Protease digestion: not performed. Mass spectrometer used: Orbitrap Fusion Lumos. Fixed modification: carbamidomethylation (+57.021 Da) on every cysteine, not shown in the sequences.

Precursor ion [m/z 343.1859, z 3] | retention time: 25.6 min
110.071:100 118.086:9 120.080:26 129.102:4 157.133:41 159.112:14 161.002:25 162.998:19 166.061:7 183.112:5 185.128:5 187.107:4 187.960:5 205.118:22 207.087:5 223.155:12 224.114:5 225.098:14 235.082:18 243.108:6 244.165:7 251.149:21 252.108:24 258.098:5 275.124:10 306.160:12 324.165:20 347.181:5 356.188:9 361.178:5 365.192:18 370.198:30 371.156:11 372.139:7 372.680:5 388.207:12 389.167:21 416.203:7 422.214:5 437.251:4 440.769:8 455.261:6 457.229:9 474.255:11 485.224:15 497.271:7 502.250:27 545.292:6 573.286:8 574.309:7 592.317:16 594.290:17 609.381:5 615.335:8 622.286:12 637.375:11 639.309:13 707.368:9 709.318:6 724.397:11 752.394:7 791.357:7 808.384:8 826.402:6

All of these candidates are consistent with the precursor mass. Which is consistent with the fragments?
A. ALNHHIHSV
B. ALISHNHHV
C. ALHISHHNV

Choice A, ALNHHIHSV. Ion matches (b and y): 8 for A, 3 for B and 3 for C.

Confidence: 99%
Marked peaks: imm. H = 110.07 | a(2)+ = 157.13 | LNHH internal = 502.25 | y(2)+ = 205.12 | NHH internal = 389.17 | y(3)-H2O+ = 324.17 | y(6)++ = 365.19 | y(5)+ = 592.32 | HHI internal = 388.21 | y(1)+ = 118.09 | y(6)-H2O++ = 356.19 | b(5)+ = 573.29 | y(5)-H2O+ = 574.31 | a(5)+ = 545.29 | y(4)+ = 455.26 | y(7)++ = 422.21 | b(2)+ = 185.13 | y(4)-H2O+ = 437.25 | y(2)-H2O+ = 187.11